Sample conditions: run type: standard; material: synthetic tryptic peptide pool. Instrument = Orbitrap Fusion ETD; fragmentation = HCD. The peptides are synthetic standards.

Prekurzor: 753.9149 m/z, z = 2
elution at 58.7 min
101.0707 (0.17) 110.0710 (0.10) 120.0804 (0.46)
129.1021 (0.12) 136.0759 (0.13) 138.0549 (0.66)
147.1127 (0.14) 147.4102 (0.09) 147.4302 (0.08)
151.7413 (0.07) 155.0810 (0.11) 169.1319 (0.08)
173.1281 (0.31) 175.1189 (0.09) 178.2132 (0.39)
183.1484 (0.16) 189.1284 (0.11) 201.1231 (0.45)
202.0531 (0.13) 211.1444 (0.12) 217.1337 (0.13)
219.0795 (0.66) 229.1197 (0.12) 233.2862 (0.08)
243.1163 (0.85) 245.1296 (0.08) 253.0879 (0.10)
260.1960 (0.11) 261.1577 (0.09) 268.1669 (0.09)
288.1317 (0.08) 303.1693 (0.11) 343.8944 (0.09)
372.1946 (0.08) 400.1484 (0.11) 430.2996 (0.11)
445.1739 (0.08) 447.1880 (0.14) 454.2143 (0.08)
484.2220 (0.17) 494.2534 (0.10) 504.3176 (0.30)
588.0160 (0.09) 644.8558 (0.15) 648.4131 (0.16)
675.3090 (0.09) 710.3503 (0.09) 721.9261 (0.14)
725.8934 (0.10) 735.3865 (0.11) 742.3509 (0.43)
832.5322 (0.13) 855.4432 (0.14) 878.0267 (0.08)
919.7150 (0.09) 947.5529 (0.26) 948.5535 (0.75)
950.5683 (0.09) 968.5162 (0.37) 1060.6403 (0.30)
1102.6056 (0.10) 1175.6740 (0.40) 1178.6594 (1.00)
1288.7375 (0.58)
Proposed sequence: AM(+15.99)LDLDLAAFLAVK (99%)
Share of listed intensity explained: 29%
Cleavages seen: 8 of 13
Termini: one end was not made by the enzyme
Order taken from the database: A1-M2, L7-A8, A9-F10, L11-V13
Fragment ions:
immonium F: 120.0804
y1-H2O: 129.1021
y1: 147.1127
b2-CH4SO: 155.0810
b2: 219.0795
b3-CH4SO: 268.1669
y4: 430.2996
b4: 447.1880
y6: 648.4131
b6: 675.3090
parent-CH4SO++: 721.9261
y8: 832.5322
y9: 947.5529
y10: 1060.6403
y11: 1175.6740
y12: 1288.7375